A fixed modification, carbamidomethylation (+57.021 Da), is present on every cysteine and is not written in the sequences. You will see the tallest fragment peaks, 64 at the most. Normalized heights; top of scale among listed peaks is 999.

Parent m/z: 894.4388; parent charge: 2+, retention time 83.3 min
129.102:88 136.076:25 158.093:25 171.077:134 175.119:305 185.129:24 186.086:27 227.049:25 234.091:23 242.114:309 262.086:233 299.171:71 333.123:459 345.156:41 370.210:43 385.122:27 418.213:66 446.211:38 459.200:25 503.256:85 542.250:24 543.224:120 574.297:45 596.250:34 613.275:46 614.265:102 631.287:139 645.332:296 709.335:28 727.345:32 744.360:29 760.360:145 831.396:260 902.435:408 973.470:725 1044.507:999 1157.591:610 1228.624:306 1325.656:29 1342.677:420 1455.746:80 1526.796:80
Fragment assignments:
y_12 1044.507
y_11 973.470
y_13 1157.591
b_3 333.123
y_15 1342.677
y_10 902.435
y_14 1228.624
y_1 175.119
y_7 645.332
y_9 831.396
b_2 262.086
y_8 760.360
b_6 631.287
b_5-NH3 543.224
b_6-NH3 614.265
y_5 503.256
y_17 1526.796
y_16 1455.746
int(ALN) 299.171
a_4 418.213
b_6-H2O 613.275
y_6 574.297
int(ALNA) 370.210
int(CAL) 345.156
b_4 446.211
b_7-NH3 727.345
y_15-NH3 1325.656
int(NA) 186.086
int(CALN) 459.200
y_1-NH3 158.093
int(AL) 185.129
a_2 234.091
Possible peptides:
1) TCALNALAAAADAAGGVDR: almost certain, 99%
Theoretical neutral mass: 1786.8632 Da
Intensity explained: 90%
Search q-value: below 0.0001
Observed mass: 1786.863 Da

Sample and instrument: The biological source of the sample is Microbacterium sp. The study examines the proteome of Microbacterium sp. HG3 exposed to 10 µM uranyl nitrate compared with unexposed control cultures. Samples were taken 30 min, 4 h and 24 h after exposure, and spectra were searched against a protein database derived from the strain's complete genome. The sample: strain: HG3. Digested with trypsin. Acquired on Q Exactive HF.